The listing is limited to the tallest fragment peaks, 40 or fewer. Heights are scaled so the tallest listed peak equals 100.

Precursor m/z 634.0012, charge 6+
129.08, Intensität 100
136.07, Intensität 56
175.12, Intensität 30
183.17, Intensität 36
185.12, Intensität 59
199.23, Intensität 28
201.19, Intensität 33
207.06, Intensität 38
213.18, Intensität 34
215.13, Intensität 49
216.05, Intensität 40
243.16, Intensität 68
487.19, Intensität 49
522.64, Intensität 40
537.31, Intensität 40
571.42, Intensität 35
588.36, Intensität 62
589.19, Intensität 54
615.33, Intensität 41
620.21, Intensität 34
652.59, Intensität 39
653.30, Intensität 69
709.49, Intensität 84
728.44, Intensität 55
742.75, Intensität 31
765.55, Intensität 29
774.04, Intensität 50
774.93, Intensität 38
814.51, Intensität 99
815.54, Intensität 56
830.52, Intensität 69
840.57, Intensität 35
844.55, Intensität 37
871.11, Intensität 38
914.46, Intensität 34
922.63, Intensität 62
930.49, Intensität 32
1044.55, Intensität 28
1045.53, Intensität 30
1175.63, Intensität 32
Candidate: IVKPNGEKPDEFESGISQALLELEMNSDLKAQLR
Posterior probability: 0.99
Monoisotopic mass: 3797.9510 Da
Precursor error: +3.3 ppm
Explained intensity: 43%
Bond coverage: 15 of 33
Residues whose order the peaks leave open: I1-V2, K3-G15, A19-L20, L23-E24, S27-D28, A31-L33
Fragment matches: 175.12 (y1), 185.12 (a2), 213.18 (b2), 487.19 (y4), 615.33 (y5), 709.49 (y12(2+)), 728.44 (y6), 774.04 (y13(2+)), 814.51 (b15(2+)), 830.52 (y14(2+)), 871.11 (b16(2+)), 914.46 (b17(2+)), 922.63 (y16(2+)), 930.49 (y8), 1044.55 (y9), 1175.63 (y10)

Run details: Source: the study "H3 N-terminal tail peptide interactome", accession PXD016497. The analysed material came from Xenopus laevis. Experimental condition: material: egg extract; extract: biotinylated H3.3 N-terminal tail peptide pull-down, streptavidin beads. The digesting enzyme was trypsin. Fragmentation was carried out by HCD, with Orbitrap Fusion as the instrument. Fragment m/z values are accurate only to about 0.5.